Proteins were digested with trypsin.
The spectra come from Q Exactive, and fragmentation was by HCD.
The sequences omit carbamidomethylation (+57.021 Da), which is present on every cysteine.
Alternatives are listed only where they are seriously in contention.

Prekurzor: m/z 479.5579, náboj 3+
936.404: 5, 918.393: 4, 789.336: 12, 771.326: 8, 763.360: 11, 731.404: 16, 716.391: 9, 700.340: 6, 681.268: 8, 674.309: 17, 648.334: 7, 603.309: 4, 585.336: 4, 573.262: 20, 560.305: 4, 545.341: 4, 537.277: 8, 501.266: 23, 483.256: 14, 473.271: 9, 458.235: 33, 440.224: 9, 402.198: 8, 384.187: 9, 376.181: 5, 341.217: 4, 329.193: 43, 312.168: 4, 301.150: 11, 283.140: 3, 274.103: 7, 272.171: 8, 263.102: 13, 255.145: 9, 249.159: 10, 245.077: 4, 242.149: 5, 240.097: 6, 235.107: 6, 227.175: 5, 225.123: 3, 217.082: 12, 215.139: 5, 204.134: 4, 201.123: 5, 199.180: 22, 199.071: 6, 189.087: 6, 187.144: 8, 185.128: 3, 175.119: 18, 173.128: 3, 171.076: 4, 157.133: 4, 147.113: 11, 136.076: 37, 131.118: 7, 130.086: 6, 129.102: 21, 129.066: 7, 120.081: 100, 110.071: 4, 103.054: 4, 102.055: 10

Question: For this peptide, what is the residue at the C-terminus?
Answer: It is arginine (R).

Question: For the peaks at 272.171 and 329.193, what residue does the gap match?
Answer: A gap of 57.022 fits glycine (G), residue mass 57.021.

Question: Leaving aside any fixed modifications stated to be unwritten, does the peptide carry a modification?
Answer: The answer is no.

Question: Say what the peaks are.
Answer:
175.119 y(1) +R
272.171 y(2) +P
329.193 y(3) +G
458.235 y(4) +E
573.262 y(5) +D
674.309 y(6) +T
789.336 y(7) +D
936.404 y(8) +F
301.150 b(3) +KGD
402.198 b(4) +T
501.266 b(5) +V
648.334 b(6) +F
763.360 b(7) +D
255.145 y(2)-17
312.168 y(3)-17
440.224 y(4)-18
771.326 y(7)-18
918.393 y(8)-18
283.140 b(3)-18
384.187 b(4)-18
483.256 b(5)-18
473.271 a(5)
173.128 TV-28 internal
189.087 DT-28 internal
199.071 DT-18 internal
201.123 TV internal
217.082 DT internal
235.107 FD-28 internal
245.077 DE internal
263.102 FD internal
274.103 GDT internal
102.055 immonium E
120.081 immonium F

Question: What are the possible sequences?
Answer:
#1 KGDTVFDTDEGPR | 0.90

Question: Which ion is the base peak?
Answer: Identity of m/z 120.081: immonium F - the immonium ion of phenylalanine.

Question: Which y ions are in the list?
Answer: y1, y2, y3, y4, y5, y6, y7 and y8.

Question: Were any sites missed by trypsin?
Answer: Count: 1. Location: after K1.

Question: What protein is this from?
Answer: Acetyl-CoA acetyltransferase (KH315_05895, A0A9E1GJR7, Faecalibacterium prausnitzii), residues 222 to 234 (shared; other genes: 16).